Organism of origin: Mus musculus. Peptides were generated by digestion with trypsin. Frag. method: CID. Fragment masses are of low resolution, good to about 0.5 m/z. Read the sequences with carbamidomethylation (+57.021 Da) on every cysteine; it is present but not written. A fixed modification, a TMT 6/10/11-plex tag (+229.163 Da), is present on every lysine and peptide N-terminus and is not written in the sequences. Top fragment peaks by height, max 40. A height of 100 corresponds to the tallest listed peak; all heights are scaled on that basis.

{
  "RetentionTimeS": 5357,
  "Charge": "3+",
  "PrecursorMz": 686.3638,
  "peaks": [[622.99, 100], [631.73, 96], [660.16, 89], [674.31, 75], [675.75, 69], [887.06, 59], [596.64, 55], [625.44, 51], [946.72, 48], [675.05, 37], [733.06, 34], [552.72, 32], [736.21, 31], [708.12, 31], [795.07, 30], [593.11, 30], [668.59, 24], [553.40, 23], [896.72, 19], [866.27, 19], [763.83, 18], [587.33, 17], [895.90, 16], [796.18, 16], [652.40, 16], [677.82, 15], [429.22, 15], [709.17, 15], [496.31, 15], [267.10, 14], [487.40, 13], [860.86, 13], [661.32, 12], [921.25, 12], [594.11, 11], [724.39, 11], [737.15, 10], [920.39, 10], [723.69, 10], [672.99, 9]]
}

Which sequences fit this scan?
QAPPLPTGLSASDPGTATF (99%)

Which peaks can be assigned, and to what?
267.10: y2 | 429.22: b2 | 496.31: b8^2+ or y5 | 552.72: b9^2+ | 587.33: b10-H2O^2+ | 593.11: y6 | 594.11: y6 iso1 | 596.64: b10^2+ | 622.99: b4 or b11-H2O^2+ | 631.73: b11^2+ | 675.75: b12^2+ | 708.12: y7 | 709.17: y7 iso1 | 723.69: b13-H2O^2+ | 733.06: b13^2+ | 736.21: b5 | 737.15: b5 iso1 | 795.07: y8 | 796.18: y8 iso1 | 860.86: b16^2+ | 866.27: y9 | 887.06: b17-H2O^2+ | 895.90: b17^2+ | 946.72: b18^2+

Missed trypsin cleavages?
None.

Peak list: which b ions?
b2, b5, b9, b10, b11, b12, b13, b16, b17 and b18.

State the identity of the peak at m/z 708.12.
m/z 708.12 is assigned as y7, that is, the last 7 residues (DPGTATF), charge 1+.

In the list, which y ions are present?
y2, y6, y7, y8 and y9.